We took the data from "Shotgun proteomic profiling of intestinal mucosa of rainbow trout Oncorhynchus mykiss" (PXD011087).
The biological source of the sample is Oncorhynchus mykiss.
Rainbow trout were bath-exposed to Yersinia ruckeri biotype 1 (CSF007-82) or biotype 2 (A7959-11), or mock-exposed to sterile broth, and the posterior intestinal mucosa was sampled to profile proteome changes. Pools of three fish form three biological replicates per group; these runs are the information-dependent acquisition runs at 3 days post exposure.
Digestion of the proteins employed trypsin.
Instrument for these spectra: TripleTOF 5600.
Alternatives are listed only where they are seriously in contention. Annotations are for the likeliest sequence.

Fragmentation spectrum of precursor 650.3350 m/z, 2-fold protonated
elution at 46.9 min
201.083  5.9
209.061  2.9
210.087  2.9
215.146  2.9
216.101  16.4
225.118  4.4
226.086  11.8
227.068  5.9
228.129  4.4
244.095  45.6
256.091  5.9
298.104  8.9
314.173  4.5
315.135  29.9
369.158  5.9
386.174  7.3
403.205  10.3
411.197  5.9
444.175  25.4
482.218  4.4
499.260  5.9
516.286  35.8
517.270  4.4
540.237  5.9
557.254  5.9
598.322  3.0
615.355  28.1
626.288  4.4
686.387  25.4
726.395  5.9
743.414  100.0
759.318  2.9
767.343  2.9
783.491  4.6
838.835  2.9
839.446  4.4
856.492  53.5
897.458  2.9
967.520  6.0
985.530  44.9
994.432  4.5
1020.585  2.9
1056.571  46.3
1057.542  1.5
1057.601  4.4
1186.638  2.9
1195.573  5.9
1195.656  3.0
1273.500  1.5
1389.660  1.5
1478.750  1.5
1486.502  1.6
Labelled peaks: a2 at 216.101 | b2-H2O at 226.086 | b2-NH3 at 227.068 | b2 at 244.095 | b3-NH3 at 298.104 | b3 at 315.135 | y3-NH3 at 386.174 | y3 at 403.205 | b4 at 444.175 | y4-NH3 at 499.260 | y4 at 516.286 | b5-NH3 at 540.237 | b5 at 557.254 | y5-NH3 at 598.322 | y5 at 615.355 | y6 at 686.387 | y7-NH3 at 726.395 | y7 at 743.414 | b8-NH3 at 767.343 | y8 at 856.492 | b9 at 897.458 | y9-H2O at 967.520 | y9 at 985.530 | y10 at 1056.571
Sequences that fit:
#1 NEAELGAVLNNR	confident, 99%
PTMs: none
Molecular formula: C53H90N18O20
Intensity explained: 84%
Cleavages seen: 8 of 11